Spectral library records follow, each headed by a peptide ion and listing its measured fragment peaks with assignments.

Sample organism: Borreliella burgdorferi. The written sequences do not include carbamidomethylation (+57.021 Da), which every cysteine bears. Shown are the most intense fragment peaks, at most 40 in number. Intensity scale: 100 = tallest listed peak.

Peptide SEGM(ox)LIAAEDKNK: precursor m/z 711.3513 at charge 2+
129.102[27] = y1-H2O,
130.086[5] = y1-NH3,
147.113[7] = y1,
188.038[6],
189.087[16] = a2,
205.064[19] = internal-GM(ox),
217.082[15] = b2,
226.119[8],
244.129[12] = y2-NH3,
261.156[14] = y2,
274.104[33] = b3,
316.096[6],
318.149[13] = internal-GM(ox)L,
357.141[7] = b4-CH4SO,
367.108[5],
387.152[6] = internal-AAED,
389.251[15] = y3,
403.129[6] = b4-H2O,
421.140[27] = b4,
442.231[5],
470.226[15] = b5-CH4SO,
504.279[13] = y4,
506.229[14] = a5,
516.213[8] = b5-H2O,
534.225[12] = b5,
571.316[8] = y11-CH4SO^2+,
583.310[7] = b6-CH4SO,
603.314[6] = y11^2+,
629.292[10] = b6-H2O,
633.322[13] = y5,
647.307[6] = b6,
679.353[17] = precursor-CH4SO^2+,
704.359[34] = y6,
757.385[7] = y7-H2O,
758.370[8] = y7-NH3,
775.396[100] = y7,
888.480[61] = y8,
1001.564[37] = y9,
1141.622[13] = y11-CH4SO,
1205.620[8] = y11
Estimated probability: 0.99

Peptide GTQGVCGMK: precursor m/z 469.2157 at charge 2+
84.045[15] = imm. Q-NH3,
84.081[10] = imm. K-NH3,
86.060[11],
86.097[7],
101.071[42] = imm. Q,
110.071[4],
113.071[21],
129.102[20] = y1-H2O,
130.086[10] = y1-NH3,
131.082[35] = a2,
133.043[12] = imm. C(cam),
141.066[37] = b2-H2O,
147.113[22] = y1,
158.093[9],
159.077[25] = b2,
212.103[4] = internal-TQ-H2O,
218.060[4] = internal-CG,
230.114[4] = internal-TQ,
240.135[6],
268.130[4],
269.125[11] = b3-H2O,
278.154[7] = y2,
285.156[5] = internal-QGV,
319.141[4],
335.175[33] = y3,
349.101[5] = internal-CGM,
381.176[33],
394.172[5],
429.192[6],
451.698[5],
460.211[11] = precursor-H2O^2+,
477.196[3] = y4-H2O,
478.180[4] = y4-NH3,
485.182[9],
495.206[54] = y4,
594.275[15] = y5,
651.296[100] = y6,
761.343[10],
762.328[51] = y7-NH3,
779.354[25] = y7
Estimated probability: 0.99

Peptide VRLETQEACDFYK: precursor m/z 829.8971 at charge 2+
120.081[18] = imm. F,
129.102[13] = y1-H2O,
130.086[10] = y1-NH3,
136.076[19] = imm. Y,
147.113[18] = y1,
200.103[5],
239.150[7] = b2-NH3,
276.065[6] = internal-CD,
283.144[4],
299.172[18],
310.177[20] = y2,
347.102[4] = internal-ACD,
348.188[12],
370.209[29],
428.730[4] = b7^2+,
457.246[10] = y3,
461.273[7],
464.250[3] = b8^2+,
483.293[5],
498.305[7] = b4,
532.310[9],
572.273[4] = y4,
599.353[4] = b5,
631.379[3],
727.411[10] = b6,
732.304[3] = y5,
787.469[14],
803.341[4] = y6,
813.448[7],
856.454[21] = b7,
899.497[5] = a8,
927.491[18] = b8,
1059.526[5] = a9,
1087.522[6] = b9,
1130.564[9],
1202.549[100] = b10,
1321.622[8] = a11,
1349.617[24] = b11,
1484.685[16] = a12,
1512.682[9] = b12
Estimated probability: 0.99